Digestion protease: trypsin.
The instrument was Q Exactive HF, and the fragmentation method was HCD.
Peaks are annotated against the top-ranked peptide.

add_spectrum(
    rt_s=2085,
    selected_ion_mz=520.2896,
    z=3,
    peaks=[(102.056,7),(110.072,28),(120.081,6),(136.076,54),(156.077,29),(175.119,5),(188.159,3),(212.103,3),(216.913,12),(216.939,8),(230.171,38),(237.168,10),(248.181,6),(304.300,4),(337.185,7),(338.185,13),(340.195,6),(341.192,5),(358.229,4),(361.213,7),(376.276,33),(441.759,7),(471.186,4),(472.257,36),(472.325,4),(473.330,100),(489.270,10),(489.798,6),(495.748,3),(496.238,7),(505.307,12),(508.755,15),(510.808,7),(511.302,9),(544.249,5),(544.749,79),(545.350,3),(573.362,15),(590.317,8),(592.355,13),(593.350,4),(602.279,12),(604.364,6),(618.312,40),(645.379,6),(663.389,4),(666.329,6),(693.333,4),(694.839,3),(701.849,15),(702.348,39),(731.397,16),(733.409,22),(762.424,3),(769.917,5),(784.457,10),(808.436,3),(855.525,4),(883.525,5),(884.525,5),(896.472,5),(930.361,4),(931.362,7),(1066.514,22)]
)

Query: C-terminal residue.
Lysine [K].

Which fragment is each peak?
y1 +K(tmt) (376.28); y3 +SE (592.36); y4 +A (663.39); b1 +(tmt)-Q (358.23); b3 +FV (604.36); b4 +E (733.41); b5 +Y (896.47); y4-18 (645.38); y5-18 (808.44); imm. E (102.06); imm. F (120.08); imm. Y (136.08); cleaved tag (230.17)

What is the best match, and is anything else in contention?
{"(tmt)-QFVEYASEK(tmt)": 0.99}

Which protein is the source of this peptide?
Mitofusin-2 (Mfn2, Q8R500), residues 664 to 672.

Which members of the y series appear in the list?
y1, y3 and y4.